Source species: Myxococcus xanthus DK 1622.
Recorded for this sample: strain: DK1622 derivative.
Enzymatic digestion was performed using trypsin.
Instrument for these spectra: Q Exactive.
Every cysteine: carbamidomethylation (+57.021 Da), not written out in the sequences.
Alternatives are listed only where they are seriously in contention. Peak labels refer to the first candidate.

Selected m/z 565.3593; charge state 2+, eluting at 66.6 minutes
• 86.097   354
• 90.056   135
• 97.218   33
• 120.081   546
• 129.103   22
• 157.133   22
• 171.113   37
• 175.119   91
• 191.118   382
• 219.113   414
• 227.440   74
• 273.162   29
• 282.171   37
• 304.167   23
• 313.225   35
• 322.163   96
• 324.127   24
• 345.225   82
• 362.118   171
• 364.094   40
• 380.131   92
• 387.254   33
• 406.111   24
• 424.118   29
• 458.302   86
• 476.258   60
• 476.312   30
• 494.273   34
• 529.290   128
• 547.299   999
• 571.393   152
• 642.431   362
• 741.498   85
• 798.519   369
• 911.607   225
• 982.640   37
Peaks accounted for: 175.119 y1 +R; 345.225 y3 +GL; 571.393 y5 +LL; 642.431 y6 +A; 741.498 y7 +V; 798.519 y8 +G; 911.607 y9 +L; 982.640 y10 +A; 219.113 b2 +FA; 191.118 a2; 171.113 int(LG); 86.097 L/I immonium; 120.081 F immonium
Interpretation: FALGVALLGLR
Certainty: 0.99
Calculated monoisotopic mass: 1128.7019 Da
Precursor mass error: +1.9 ppm
Share of listed intensity explained: 58%
Bonds covered: 8 of 10
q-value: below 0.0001
Species: Myxococcus xanthus
Observed mass: 1128.704 Da
Residues whose order the peaks leave open: G9-L10